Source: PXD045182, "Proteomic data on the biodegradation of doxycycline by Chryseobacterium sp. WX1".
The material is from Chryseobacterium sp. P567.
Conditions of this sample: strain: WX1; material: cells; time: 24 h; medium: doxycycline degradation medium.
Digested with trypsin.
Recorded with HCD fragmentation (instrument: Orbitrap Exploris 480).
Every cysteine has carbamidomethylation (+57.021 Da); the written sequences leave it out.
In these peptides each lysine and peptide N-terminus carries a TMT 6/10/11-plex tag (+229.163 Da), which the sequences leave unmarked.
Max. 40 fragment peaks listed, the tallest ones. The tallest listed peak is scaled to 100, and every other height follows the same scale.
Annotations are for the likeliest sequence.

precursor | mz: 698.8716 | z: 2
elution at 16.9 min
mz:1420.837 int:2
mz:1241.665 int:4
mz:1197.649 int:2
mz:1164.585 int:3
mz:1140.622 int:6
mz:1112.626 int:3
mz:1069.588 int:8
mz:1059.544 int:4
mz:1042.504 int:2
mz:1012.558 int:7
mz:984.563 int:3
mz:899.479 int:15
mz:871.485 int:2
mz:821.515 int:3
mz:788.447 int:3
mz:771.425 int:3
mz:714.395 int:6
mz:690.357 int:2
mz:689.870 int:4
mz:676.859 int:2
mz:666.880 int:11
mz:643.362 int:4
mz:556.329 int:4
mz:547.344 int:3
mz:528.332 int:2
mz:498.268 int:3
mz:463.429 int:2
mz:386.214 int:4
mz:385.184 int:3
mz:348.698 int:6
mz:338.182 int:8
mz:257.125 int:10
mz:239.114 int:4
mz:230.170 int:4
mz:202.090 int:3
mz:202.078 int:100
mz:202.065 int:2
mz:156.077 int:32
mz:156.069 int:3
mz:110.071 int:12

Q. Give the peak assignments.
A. y1 at 156.077, y2 at 257.125, y4 at 385.184, y5 at 498.268, b4 at 556.329, b5 at 643.362, b6 at 714.395, b7 at 771.425, b8 at 899.479, b9 at 1012.558, b10 at 1069.588, b11 at 1140.622, b12 at 1241.665, y2-H2O at 239.114, a4 at 528.332, a8 at 871.485, a9 at 984.563, a11 at 1112.626, precursor-H2O^2 at 689.870, precursor-NH3^2 at 690.357, imm(H) at 110.071, whole tag at 230.170

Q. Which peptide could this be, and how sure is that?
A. GPTASAGQLGATH - very strong

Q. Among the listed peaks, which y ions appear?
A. y1, y2, y4 and y5.